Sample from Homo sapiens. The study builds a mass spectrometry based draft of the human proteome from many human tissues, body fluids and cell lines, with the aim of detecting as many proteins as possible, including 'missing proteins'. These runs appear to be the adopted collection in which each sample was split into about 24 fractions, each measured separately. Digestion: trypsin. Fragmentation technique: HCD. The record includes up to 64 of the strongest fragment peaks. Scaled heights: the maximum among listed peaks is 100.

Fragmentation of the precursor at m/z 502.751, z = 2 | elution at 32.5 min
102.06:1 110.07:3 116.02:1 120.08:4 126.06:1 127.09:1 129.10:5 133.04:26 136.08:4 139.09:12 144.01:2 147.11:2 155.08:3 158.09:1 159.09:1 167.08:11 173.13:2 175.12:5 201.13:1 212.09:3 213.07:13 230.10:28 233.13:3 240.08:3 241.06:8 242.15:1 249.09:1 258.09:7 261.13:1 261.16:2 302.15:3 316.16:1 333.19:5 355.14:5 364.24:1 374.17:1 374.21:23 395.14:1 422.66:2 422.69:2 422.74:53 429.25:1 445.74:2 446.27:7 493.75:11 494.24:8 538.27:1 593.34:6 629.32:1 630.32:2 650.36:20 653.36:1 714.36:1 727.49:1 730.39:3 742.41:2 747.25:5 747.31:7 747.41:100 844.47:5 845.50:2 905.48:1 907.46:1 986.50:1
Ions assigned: F immonium (120.08) | internal PG-CO (127.09) | a1 (133.04) | internal PG (155.08) | y1-NH3 (158.09) | y1 (175.12) | a2 (230.10) | b2-H2O (240.08) | b2 (258.09) | internal FL (261.16) | internal PGF (302.15) | y3-NH3 (316.16) | y3 (333.19) | b3 (355.14) | y7^2+ (374.21) | y8^2+ (422.74) | y4 (446.27) | p-H2O^2+ (493.75) | p-NH3^2+ (494.24) | y5 (593.34) | y6 (650.36) | y7-NH3 (730.39) | y7 (747.41) | y8 (844.47)
Peptide: C[Carbamidomethyl]PPGFLGTR (99%)
Monoisotopic mass: 1003.4909 Da; Intensity explained: 74%; Bonds covered: 7 of 8; Protein match: Sushi, von Willebrand factor type A, EGF and pentraxin domain-containing protein 1 (SVEP1, Q4LDE5); Protein positions: 1333-1341; Organism: Homo sapiens